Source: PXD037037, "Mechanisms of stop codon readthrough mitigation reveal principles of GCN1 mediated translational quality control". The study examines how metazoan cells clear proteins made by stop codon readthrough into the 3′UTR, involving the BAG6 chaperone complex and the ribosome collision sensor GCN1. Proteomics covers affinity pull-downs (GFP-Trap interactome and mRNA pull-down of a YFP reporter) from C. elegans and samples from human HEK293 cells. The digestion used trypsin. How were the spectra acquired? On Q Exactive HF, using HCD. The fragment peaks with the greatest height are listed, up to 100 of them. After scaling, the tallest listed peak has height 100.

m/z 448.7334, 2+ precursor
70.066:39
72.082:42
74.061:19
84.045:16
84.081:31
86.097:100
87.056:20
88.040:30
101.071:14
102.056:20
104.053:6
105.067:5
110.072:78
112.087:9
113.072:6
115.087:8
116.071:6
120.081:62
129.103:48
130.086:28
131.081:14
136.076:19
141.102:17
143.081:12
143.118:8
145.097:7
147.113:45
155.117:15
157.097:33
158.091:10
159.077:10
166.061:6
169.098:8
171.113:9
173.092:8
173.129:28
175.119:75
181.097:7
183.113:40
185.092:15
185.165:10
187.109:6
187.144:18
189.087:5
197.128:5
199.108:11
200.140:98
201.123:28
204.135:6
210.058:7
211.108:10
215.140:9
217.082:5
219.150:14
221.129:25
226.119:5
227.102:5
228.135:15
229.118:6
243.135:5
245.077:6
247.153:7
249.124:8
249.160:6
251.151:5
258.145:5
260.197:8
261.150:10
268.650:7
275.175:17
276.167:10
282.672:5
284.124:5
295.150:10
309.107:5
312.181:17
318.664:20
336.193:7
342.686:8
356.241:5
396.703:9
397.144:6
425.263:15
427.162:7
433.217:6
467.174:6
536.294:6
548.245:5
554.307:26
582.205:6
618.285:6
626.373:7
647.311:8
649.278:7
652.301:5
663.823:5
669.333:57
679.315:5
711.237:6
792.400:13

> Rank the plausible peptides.
NLDEIHR
Probability correct: 98%

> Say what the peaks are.
immonium E-H2O 84.045; immonium L/I 86.097; a1 87.056; immonium D 88.040; immonium E 102.056; immonium H 110.072; immonium R-NH3 112.087; y1-NH3 158.091; y1 175.119; a2 200.140; b2-NH3 211.108; b2 228.135; y4-H2O++ 268.650; y2-NH3 295.150; y2 312.181; y3 425.263; y4-H2O 536.294; y4 554.307; y5-NH3 652.301; y5 669.333